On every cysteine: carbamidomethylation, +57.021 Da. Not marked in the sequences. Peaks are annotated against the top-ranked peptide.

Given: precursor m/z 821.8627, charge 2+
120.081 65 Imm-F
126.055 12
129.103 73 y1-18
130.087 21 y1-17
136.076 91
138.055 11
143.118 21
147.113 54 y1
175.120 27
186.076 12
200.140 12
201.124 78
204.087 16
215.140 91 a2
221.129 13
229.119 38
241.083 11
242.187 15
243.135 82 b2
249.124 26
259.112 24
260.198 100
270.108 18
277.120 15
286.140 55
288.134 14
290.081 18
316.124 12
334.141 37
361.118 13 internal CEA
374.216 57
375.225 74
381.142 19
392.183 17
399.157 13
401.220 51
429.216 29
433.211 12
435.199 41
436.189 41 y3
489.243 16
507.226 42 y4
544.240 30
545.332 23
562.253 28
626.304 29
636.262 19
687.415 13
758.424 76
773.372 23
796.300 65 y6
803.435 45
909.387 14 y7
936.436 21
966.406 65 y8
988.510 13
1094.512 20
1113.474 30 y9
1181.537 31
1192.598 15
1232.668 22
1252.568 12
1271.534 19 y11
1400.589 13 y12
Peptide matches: {"IEEGTFGICEACEK": "almost certain"}
Chemical formula: C68H107N17O26S2 | Calculated monoisotopic mass: 1641.7015 Da | Matched intensity: 33% | Protein match: Similar to DnaK suppressor protein (dksA, Q1Q506) | Location: 99-112 | Neutral mass: 1641.711 Da | Order not shown by the fragments: I1-E2, G4-T5, C9-E10, C12-E13

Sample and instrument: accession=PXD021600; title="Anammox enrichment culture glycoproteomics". The study covers Candidatus Kuenenia stuttgartensis and Candidatus Brocadia sapporoensis. Experimental condition: material: enrichment culture biomass. The protease here was trypsin. Fragmentation by HCD; spectra measured on Q Exactive.